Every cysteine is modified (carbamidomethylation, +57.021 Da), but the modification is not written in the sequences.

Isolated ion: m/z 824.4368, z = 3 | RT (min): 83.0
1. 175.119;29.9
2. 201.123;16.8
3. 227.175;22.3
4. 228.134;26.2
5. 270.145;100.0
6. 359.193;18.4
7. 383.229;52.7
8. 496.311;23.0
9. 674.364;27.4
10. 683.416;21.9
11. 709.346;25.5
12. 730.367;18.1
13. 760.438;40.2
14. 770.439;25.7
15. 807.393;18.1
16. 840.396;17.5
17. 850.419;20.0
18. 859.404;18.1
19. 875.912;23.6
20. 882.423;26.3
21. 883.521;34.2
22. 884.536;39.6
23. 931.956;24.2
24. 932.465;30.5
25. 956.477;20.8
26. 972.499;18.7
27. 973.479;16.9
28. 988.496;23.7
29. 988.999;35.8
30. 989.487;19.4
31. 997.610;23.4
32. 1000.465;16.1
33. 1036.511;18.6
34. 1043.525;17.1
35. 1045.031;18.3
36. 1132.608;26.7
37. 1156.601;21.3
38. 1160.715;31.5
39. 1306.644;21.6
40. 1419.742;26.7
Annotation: 674.364 is y6 | 1306.644 is y11 | 1419.742 is y12 +I | 882.423 is y16^2+ | 931.956 is y17^2+ +V | 988.496 is y18^2+ +I | 1045.031 is y19^2+ +I | 270.145 is b2 +[+42.0106]-LN | 383.229 is b3 +I | 496.311 is b4 +I | 850.419 is y16-64^2+ | 932.465 is y17^2+ M+1 | 988.999 is y18^2+ M+1
Proposed peptides:
1. [+42.0106]-LNIIIVSEGAIDM[+15.9949]QNKPITSEK (confidence 35%)
2. something unlisted (confidence 65%)
Observed mass: 2470.289 Da

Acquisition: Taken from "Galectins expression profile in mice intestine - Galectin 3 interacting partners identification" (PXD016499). Derived from Mus musculus. Peptides were produced with trypsin as the protease. Fragmentation was done with HCD.